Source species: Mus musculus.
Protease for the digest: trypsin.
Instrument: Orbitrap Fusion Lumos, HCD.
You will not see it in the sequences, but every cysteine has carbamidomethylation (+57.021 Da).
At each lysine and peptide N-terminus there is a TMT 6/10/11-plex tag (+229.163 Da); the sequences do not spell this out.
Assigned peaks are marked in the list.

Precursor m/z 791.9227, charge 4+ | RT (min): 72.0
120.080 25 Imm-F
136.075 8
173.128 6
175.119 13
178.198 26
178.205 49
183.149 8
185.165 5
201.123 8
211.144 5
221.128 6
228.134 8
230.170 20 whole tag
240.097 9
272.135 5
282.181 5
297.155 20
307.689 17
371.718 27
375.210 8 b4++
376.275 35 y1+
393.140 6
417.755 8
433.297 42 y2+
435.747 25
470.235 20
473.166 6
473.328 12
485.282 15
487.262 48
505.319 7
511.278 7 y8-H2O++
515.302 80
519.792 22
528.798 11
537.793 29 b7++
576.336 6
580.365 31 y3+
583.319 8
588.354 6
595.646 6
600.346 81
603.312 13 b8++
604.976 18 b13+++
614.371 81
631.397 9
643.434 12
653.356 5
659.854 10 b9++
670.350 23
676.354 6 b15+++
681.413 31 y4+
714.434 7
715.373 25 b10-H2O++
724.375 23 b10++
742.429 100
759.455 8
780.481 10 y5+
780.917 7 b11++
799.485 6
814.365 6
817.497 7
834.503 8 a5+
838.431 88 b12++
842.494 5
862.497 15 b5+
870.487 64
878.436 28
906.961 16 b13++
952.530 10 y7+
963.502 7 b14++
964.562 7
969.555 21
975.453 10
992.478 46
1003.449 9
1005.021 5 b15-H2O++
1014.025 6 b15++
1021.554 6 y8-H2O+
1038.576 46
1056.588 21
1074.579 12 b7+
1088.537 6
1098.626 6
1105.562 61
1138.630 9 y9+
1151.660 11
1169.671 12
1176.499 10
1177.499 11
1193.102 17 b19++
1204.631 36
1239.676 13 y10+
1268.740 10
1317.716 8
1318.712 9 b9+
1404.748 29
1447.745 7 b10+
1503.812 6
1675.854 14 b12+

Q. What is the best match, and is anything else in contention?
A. RFESIPDMLELDHLTVSGDVTFGK, probability 99%

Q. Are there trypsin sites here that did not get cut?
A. After R1; 1 in total.